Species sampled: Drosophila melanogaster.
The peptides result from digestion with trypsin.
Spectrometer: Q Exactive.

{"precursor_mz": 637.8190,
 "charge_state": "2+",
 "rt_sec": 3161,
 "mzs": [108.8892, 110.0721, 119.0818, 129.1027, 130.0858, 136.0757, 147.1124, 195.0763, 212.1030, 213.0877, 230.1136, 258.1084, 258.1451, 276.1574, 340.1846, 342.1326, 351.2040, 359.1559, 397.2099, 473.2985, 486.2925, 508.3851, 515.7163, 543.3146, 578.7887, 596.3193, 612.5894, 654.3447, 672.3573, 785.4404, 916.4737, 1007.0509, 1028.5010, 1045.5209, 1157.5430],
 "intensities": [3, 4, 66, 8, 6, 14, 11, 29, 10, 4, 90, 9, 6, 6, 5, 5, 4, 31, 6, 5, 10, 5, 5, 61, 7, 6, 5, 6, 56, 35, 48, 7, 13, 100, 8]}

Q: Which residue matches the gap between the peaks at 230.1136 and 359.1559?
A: A gap of 129.0423 fits glutamate (E), residue mass 129.0426.

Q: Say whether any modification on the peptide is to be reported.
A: Modifications to report: none.

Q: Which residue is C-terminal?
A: Lysine [K].

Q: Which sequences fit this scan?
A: TQEMIEGPLEK (very high)

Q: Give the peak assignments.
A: y1-H2O (129.1027); y1-NH3 (130.0858); y1 (147.1124); b2-H2O (212.1030); b2-NH3 (213.0877); b2 (230.1136); QE internal (258.1084); y2-H2O (258.1451); y2 (276.1574); PLE internal (340.1846); b3-NH3 (342.1326); b3 (359.1559); IEGP internal (397.2099); y4 (486.2925); y5 (543.3146); y6-H2O (654.3447); y6 (672.3573); y7 (785.4404); y8 (916.4737); y9-NH3 (1028.5010); y9 (1045.5209)

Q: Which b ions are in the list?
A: b2 and b3.

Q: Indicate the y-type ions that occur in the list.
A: y1, y2, y4, y5, y6, y7, y8 and y9.